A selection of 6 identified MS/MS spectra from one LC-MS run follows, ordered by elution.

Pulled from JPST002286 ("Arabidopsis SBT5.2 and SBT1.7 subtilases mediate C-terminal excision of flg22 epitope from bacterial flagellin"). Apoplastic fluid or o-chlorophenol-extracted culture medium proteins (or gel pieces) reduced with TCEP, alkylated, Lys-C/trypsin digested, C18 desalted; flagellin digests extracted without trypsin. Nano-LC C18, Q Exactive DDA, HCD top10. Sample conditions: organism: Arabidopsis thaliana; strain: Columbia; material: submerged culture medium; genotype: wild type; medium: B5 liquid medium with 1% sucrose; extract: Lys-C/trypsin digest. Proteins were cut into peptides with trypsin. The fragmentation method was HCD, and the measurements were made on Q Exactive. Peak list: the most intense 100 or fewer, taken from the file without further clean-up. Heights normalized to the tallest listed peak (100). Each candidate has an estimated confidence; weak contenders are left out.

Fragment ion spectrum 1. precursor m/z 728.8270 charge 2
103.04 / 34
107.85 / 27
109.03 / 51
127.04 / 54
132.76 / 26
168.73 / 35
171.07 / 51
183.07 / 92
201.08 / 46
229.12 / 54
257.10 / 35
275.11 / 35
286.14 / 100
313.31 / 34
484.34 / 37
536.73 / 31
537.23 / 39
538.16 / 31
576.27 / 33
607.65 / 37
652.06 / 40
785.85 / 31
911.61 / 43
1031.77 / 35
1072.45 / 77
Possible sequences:
  VEGVPAHC[+57.0215]HC[+57.0215]YK (high)
PTMs: carbamidomethylation on C8 and carbamidomethylation on C10
Intensity explained: 24%
Order taken from the database: V1-E2, P5-K12
Ion assignments: [(286.14, "b3"), (1072.45, "y8"), (229.12, "b2"), (536.73, "y8(2+)")]

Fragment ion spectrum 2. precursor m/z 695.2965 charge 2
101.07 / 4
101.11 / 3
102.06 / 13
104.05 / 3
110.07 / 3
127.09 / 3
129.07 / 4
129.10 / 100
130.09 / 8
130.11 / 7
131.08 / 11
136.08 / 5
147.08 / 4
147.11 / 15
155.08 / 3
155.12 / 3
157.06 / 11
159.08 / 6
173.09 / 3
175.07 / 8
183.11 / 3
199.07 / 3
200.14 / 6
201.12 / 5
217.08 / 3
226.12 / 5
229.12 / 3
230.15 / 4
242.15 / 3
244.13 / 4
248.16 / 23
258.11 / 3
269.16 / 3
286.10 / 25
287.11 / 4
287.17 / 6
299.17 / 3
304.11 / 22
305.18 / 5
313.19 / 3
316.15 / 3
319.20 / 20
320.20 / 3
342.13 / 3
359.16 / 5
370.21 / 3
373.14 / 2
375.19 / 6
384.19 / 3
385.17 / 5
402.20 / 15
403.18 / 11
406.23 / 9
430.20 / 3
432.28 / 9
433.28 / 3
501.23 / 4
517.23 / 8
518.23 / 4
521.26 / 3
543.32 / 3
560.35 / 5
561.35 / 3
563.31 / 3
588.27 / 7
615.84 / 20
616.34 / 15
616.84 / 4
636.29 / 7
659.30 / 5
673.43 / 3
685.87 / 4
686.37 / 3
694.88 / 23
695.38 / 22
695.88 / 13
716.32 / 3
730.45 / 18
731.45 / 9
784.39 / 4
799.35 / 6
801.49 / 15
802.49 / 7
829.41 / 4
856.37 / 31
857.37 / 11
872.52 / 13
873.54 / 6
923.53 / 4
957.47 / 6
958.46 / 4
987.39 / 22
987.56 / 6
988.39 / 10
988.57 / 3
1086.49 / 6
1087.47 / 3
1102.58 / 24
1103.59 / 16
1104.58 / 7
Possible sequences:
  SSEVMGYDDTGTK (very high)
PTMs: none
Intensity explained: 43%
Order taken from the database: none
Ion assignments: [(129.10, "y1-18"), (856.37, "y8"), (286.10, "b3-18"), (248.16, "y2"), (304.11, "b3"), (147.11, "y1"), (102.06, "imm(E)"), (157.06, "b2-18"), (857.37, "y8 13C"), (403.18, "b4"), (406.23, "y4"), (130.09, "y1-17"), (175.07, "b2"), (130.11, "y1-18 13C"), (636.29, "y6"), (1086.49, "y10"), (375.19, "a4"), (799.35, "y7"), (287.17, "y3-18"), (305.18, "y3"), (136.08, "imm(Y)"), (385.17, "b4-18"), (147.08, "a2"), (230.15, "y2-18"), (287.11, "b3-18 13C"), (104.05, "imm(M)"), (101.11, "imm(K)"), (521.26, "y5"), (316.15, "int. SEV")]

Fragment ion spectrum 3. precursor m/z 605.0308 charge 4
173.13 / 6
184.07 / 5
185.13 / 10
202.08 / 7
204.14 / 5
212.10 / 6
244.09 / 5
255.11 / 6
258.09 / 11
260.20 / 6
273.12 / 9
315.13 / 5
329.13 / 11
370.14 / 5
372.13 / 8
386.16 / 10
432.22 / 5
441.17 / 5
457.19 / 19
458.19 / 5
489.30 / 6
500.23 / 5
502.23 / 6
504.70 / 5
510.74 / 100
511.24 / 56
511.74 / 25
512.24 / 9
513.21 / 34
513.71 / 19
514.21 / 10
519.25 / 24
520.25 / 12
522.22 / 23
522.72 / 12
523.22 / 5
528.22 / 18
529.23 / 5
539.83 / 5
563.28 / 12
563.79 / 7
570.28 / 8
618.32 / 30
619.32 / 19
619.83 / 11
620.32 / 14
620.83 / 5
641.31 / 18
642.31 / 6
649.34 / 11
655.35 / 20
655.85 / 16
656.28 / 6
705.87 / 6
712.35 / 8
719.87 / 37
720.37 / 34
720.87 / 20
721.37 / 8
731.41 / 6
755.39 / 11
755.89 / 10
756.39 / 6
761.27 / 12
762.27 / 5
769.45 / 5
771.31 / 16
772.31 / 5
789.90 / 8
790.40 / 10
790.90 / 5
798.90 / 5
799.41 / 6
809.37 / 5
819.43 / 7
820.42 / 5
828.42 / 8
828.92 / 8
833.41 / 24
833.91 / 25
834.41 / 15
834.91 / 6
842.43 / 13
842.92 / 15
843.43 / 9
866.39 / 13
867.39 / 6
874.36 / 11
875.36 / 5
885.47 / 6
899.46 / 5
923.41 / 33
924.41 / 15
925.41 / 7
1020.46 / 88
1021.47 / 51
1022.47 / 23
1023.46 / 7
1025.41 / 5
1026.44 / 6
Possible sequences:
  LAPC[+57.0215]AGAAQDANSAVPGGC[+57.0215]C[+57.0215]TQIK (very high)
PTMs: carbamidomethylation on C4, carbamidomethylation on C19 and carbamidomethylation on C20
Intensity explained: 44%
Order taken from the database: L1-A2, P3-A7, Q9-V15, T21-Q22, I23-K24
Ion assignments: [(510.74, "y9(2+)"), (1020.46, "y9"), (511.24, "y9(2+) 13C"), (1021.47, "y9 13C"), (923.41, "y8"), (511.74, "y9(2+) 13C2"), (1022.47, "y9 13C2"), (457.19, "int. PC[+57.0215]AGA"), (528.22, "int. PC[+57.0215]AGAA"), (641.31, "b7"), (924.41, "y8 13C"), (866.39, "y7"), (329.13, "int. APC[+57.0215]"), (649.34, "y5"), (185.13, "b2"), (273.12, "int. ANS"), (512.24, "y9(2+) 13C3"), (372.13, "int. PGGC[+57.0215]"), (712.35, "b8"), (1023.46, "y9 13C3"), (925.41, "y8 13C2"), (502.23, "y9-17(2+)"), (489.30, "y4"), (867.39, "y7 13C"), (642.31, "b7 13C"), (260.20, "y2"), (255.11, "int. ANS-18"), (212.10, "int. PGG"), (315.13, "int. AQD"), (529.23, "int. PC[+57.0215]AGAA 13C"), (809.37, "y6"), (458.19, "int. PC[+57.0215]AGA 13C")]
Another precursor seems to contribute: RVVPNRENC[+57.0215]LAEASSIVSNNGK (4+), giving y2 204.14, y4 432.22, y5 519.25, y6 618.32, y7 731.41

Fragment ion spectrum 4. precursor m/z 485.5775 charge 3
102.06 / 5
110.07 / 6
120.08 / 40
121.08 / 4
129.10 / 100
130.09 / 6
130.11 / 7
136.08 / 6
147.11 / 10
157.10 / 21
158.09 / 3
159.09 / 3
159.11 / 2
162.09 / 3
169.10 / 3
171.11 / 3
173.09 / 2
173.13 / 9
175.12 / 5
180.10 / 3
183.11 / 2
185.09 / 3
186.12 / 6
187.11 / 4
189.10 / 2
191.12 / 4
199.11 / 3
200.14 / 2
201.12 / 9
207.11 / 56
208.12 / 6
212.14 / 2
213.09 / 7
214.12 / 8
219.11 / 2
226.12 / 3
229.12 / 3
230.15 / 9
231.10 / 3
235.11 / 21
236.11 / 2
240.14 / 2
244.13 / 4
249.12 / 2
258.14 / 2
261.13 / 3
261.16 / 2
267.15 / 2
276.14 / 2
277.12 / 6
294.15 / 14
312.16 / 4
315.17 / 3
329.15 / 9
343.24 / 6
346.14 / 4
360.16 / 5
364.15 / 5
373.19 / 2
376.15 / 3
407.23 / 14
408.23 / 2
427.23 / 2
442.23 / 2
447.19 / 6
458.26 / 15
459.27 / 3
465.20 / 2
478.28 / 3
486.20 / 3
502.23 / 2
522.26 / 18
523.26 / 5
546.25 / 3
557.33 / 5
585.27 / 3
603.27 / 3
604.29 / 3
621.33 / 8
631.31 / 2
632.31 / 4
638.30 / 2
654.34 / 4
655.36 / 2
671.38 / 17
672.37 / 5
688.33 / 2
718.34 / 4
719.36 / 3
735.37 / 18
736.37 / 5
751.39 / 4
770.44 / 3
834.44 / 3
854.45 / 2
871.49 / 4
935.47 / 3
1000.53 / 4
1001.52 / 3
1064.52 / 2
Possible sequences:
  GVSFETVNVDLM[+15.9949]K (very high)
PTMs: oxidation on M12
Intensity explained: 80%
Order taken from the database: G1-V2, F4-T6
Ion assignments: [(129.10, "a2"), (207.11, "int. SF-28"), (120.08, "imm(F)"), (157.10, "b2"), (235.11, "int. SF"), (522.26, "y4"), (735.37, "y6"), (671.38, "y6-64"), (458.26, "y4-64"), (294.15, "y2"), (407.23, "y3"), (147.11, "y1"), (230.15, "y2-64"), (329.15, "int. NVD"), (173.13, "int. TV-28"), (201.12, "int. TV"), (214.12, "int. VN"), (621.33, "y5"), (130.11, "a2 13C"), (213.09, "int. ET-18"), (208.12, "int. SF-28 13C"), (186.12, "int. VN-28"), (130.09, "y1-17"), (343.24, "y3-64"), (277.12, "y2-17"), (557.33, "y5-64"), (736.37, "y6 13C"), (102.06, "imm(E)"), (364.15, "int. SFE"), (523.26, "y4 13C"), (1000.53, "y9-64"), (121.08, "imm(F) 13C"), (718.34, "y6-17"), (187.11, "int. VS"), (346.14, "int. SFE-18"), (871.49, "y8-64"), (244.13, "b3"), (231.10, "int. ET"), (229.12, "int. DL"), (459.27, "y4-64 13C"), (603.27, "b6-18"), (770.44, "y7-64"), (169.10, "int. VS-18"), (315.17, "int. TVN"), (834.44, "y7"), (376.15, "int. DLM[+15.9949]"), (261.13, "int. LM[+15.9949]"), (226.12, "b3-18"), (465.20, "int. SFET"), (183.11, "int. TV-18"), (408.23, "y3 13C"), (236.11, "int. SF 13C"), (373.19, "b4-18"), (276.14, "y2-18"), (442.23, "int. NVDL"), (502.23, "b5-18"), (159.11, "int. VS-28")]

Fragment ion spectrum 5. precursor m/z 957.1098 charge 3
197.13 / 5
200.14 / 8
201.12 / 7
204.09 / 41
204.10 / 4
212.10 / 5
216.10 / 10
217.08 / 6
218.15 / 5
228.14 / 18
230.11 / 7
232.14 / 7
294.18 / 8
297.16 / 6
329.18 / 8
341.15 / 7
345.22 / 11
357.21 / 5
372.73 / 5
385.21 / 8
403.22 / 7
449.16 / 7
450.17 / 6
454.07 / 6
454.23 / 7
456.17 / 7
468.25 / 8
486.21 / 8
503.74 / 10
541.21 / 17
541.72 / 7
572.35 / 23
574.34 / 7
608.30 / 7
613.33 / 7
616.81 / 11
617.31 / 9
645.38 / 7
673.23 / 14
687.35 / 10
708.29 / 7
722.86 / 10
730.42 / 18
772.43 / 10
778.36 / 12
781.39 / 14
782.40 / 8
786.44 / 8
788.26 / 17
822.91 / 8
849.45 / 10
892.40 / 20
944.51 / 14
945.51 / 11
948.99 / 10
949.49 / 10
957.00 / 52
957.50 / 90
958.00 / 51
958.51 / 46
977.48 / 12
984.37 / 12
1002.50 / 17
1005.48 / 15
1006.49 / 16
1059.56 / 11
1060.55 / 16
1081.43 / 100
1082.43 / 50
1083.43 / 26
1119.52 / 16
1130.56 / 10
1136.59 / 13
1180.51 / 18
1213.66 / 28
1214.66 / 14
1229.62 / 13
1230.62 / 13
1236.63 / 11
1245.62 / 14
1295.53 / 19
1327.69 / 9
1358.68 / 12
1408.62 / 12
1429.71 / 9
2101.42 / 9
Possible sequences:
  SRDYQGANINLSAALDVPGNC[+57.0215]EDDFK (high)
PTMs: carbamidomethylation on C21
Intensity explained: 32%
Order taken from the database: S1-A7, S12-A14, G19-D24, F25-K26
Ion assignments: [(1081.43, "y9"), (1082.43, "y9 13C"), (1083.43, "y9 13C2"), (892.40, "b8"), (1295.53, "y11"), (1180.51, "y10"), (541.21, "y9(2+)"), (1006.49, "b9 13C"), (1119.52, "b10"), (1005.48, "b9"), (673.23, "int. PGNC[+57.0215]ED"), (984.37, "y8"), (1408.62, "y12"), (778.36, "b7"), (616.81, "b11(2+)"), (722.86, "b14-17(2+)"), (617.31, "b11(2+) 13C"), (294.18, "y2"), (608.30, "b11-17(2+)"), (230.11, "int. SAA"), (541.72, "y9(2+) 13C"), (212.10, "int. SAA-18")]

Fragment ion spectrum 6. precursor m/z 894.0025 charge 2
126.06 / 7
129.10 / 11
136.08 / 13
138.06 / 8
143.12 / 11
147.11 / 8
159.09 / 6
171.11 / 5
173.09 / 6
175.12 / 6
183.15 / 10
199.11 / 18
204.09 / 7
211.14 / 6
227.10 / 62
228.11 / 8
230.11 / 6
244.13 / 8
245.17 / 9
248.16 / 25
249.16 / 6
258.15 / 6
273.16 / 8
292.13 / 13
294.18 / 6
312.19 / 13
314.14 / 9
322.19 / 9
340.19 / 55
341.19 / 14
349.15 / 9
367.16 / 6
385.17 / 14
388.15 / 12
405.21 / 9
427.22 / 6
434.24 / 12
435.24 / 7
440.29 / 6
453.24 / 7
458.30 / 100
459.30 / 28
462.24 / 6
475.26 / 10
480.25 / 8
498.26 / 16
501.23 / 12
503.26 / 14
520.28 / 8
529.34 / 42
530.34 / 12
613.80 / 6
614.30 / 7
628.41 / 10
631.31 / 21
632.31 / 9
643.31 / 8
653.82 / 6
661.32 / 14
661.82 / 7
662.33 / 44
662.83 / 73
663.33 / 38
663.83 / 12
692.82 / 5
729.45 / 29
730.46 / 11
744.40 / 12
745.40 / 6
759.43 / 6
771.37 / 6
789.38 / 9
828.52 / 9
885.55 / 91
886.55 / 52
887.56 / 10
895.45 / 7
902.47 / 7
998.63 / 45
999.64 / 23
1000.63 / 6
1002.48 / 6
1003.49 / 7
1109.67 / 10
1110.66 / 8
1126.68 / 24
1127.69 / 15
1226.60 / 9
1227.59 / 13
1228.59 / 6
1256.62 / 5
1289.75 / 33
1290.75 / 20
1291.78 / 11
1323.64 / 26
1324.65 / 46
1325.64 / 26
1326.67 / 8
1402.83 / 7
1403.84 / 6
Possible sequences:
  ASPELYQIGVTVAPITK (very high)
PTMs: none
Intensity explained: 65%
Order taken from the database: A1-E4, P14-I15
Ion assignments: [(458.30, "y4"), (885.55, "y9"), (227.10, "int. PE"), (340.19, "int. PEL"), (886.55, "y9 13C"), (998.63, "y10"), (529.34, "y5"), (1289.75, "y12"), (729.45, "y7"), (459.30, "y4 13C"), (248.16, "y2"), (1126.68, "y11"), (999.64, "y10 13C"), (631.31, "int. PELYQ"), (1290.75, "y12 13C"), (199.11, "int. PE-28"), (498.26, "b5"), (1127.69, "y11 13C"), (385.17, "b4"), (661.32, "b6"), (341.19, "int. PEL 13C"), (292.13, "int. YQ"), (136.08, "imm(Y)"), (312.19, "int. PIT"), (530.34, "y5 13C"), (744.40, "int. PELYQI"), (143.12, "int. IG-28"), (730.46, "y7 13C"), (129.10, "y1-18"), (887.56, "y9 13C2"), (183.15, "int. PI-28"), (1109.67, "y11-17"), (628.41, "y6"), (314.14, "int. SPE"), (405.21, "int. LYQ"), (789.38, "b7"), (828.52, "y8"), (632.31, "int. PELYQ 13C"), (147.11, "y1"), (643.31, "b6-18"), (480.25, "b5-18"), (228.11, "int. PE 13C"), (902.47, "b8"), (1402.83, "y13"), (294.18, "int. PIT-18"), (249.16, "y2 13C"), (258.15, "int. GVT"), (745.40, "int. PELYQI 13C"), (211.14, "int. PI"), (771.37, "b7-18"), (367.16, "b4-18"), (427.22, "int. SPEL"), (1403.84, "y13 13C"), (440.29, "y4-18"), (462.24, "int. YQIG"), (171.11, "int. IG")]